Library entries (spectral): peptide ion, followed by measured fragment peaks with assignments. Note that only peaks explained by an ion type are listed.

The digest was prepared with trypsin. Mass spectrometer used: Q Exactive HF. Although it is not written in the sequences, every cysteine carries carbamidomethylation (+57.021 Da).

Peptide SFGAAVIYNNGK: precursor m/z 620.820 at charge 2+
[1006.529 0.299] "y10"
[989.504 0.036] "y10-NH3"
[949.508 0.065] "y9"
[878.470 0.254] "y8"
[861.447 0.013] "y8-NH3"
[807.435 0.284] "y7"
[790.408 0.028] "y7-NH3"
[708.366 0.459] "y6"
[691.340 0.048] "y6-NH3"
[595.283 0.354] "y5"
[578.257 0.088] "y5-NH3"
[533.272 0.030] "b6"
[515.259 0.042] "b6-H2O"
[505.272 0.014] "a6"
[434.201 0.095] "b5"
[432.220 0.187] "y4"
[416.191 0.162] "b5-H2O"
[415.192 0.063] "y4-NH3"
[406.207 0.038] "a5"
[363.165 0.110] "b4"
[347.172 0.016] "FGAA internal"
[345.156 0.105] "b4-H2O"
[335.171 0.053] "a4"
[318.177 0.090] "y3"
[301.152 0.049] "y3-NH3"
[299.173 0.066] "GAAV internal"
[292.129 0.445] "b3"
[284.198 0.014] "AVI internal"
[278.113 0.037] "YN internal"
[276.134 0.042] "FGA internal"
[274.118 0.039] "b3-H2O"
[242.151 0.011] "AAV internal"
[235.107 0.279] "b2"
[213.160 0.010] "VI internal"
[207.113 1.000] "a2"
[205.097 0.033] "FG internal"
[204.134 0.045] "y2"
[200.103 0.090] "GAA internal"
[185.165 0.016] "VI-CO internal"
[171.112 0.031] "AV internal"
[147.112 0.028] "y1"
[143.118 0.028] "AV-CO internal"
[136.075 0.049] "imm(Y)"
[129.102 0.074] "y1-H2O"
[129.066 0.028] "GA internal"
[120.081 0.124] "imm(F)"
[101.071 0.015] "GA-CO internal"
[87.056 0.016] "imm(N)"
[86.097 0.092] "imm(L/I)"
ID confidence: firm

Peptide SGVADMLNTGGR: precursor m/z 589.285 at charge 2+
[1033.511 0.018] "y10"
[934.440 1.000] "y9"
[916.425 0.022] "y9-H2O"
[863.403 0.819] "y8"
[846.376 0.045] "y8-NH3"
[748.376 0.583] "y7"
[731.353 0.016] "y7-NH3"
[730.363 0.015] "y7-H2O"
[617.336 0.528] "y6"
[600.307 0.018] "y6-NH3"
[580.284 0.019] "precursor-H2O(2+)"
[561.232 0.026] "b6"
[504.252 0.414] "y5"
[487.223 0.058] "y5-NH3"
[430.193 0.094] "b5"
[412.180 0.094] "b5-H2O"
[390.209 0.155] "y4"
[374.691 0.017] "y7(2+)"
[373.184 0.017] "y4-NH3"
[318.111 0.067] "ADM internal"
[315.165 0.079] "b4"
[297.159 0.015] "b4-H2O"
[289.162 0.108] "y3"
[287.169 0.018] "a4"
[286.139 0.067] "VAD internal"
[247.073 0.020] "DM internal"
[244.129 0.820] "b3"
[232.138 0.045] "y2"
[228.134 0.017] "LN internal"
[226.118 0.020] "b3-H2O"
[216.134 0.067] "a3"
[175.119 0.066] "y1"
[171.113 0.067] "VA internal"
[158.092 0.024] "y1-NH3"
[157.097 0.023] "GV internal"
[145.060 0.131] "b2"
[143.117 0.061] "VA-CO internal"
[129.112 0.017] "imm(R)"
[129.103 0.090] "GV-CO internal"
[117.066 0.015] "a2"
[104.053 0.073] "imm(M)"
[86.097 0.086] "imm(L/I)"
ID confidence: firm

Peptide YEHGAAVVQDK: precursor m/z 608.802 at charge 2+
[924.486 0.157] "y9"
[827.400 0.116] "b8"
[787.432 0.480] "y8"
[730.409 0.141] "y7"
[728.332 0.175] "b7"
[659.368 0.045] "y6"
[629.267 0.110] "b6"
[599.804 0.036] "precursor-H2O(2+)"
[588.335 0.040] "y5"
[527.271 0.055] "y10(2+)"
[489.267 0.141] "y4"
[487.200 0.037] "b4"
[462.749 1.000] "y9(2+)"
[430.171 0.154] "b3"
[412.164 0.040] "b3-H2O"
[390.196 0.117] "y3"
[373.172 0.101] "y3-NH3"
[372.190 0.034] "y3-H2O"
[293.112 0.044] "b2"
[267.109 0.049] "EH internal"
[265.118 0.119] "a2"
[262.140 0.203] "y2"
[195.088 0.058] "HG internal"
[147.113 0.243] "y1"
[136.075 0.173] "imm(Y)"
[130.086 0.140] "y1-NH3"
[129.102 0.263] "y1-H2O"
[110.072 0.442] "imm(H)"
[84.081 0.053] "imm(K-NH3)"
ID confidence: firm

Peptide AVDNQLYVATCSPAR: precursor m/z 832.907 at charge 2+
[1494.712 0.071] "y13"
[1379.680 0.017] "y12"
[1265.637 0.086] "y11"
[1248.616 0.019] "y11-NH3"
[1137.575 0.452] "y10"
[1024.489 1.000] "y9"
[861.426 0.627] "y8"
[804.396 0.022] "b7"
[787.373 0.066] "b7-NH3"
[762.356 0.679] "y7"
[744.347 0.014] "y7-H2O"
[691.319 0.285] "y6"
[641.332 0.066] "b6"
[624.306 0.110] "b6-NH3"
[590.273 0.114] "y5"
[528.241 0.157] "b5"
[511.214 0.150] "b5-NH3"
[471.222 0.056] "DNQL internal"
[430.240 0.076] "y4"
[400.185 0.067] "b4"
[383.155 0.015] "b4-NH3"
[358.136 0.139] "DNQ internal"
[356.194 0.054] "NQL internal"
[343.207 0.095] "y3"
[326.184 0.017] "y3-NH3"
[286.141 0.068] "b3"
[243.109 0.078] "NQ internal"
[242.151 0.079] "QL internal"
[230.077 0.076] "DN internal"
[175.119 0.066] "y1"
[171.113 0.127] "b2"
[143.118 0.121] "a2"
[136.076 0.019] "imm(Y)"
ID confidence: firm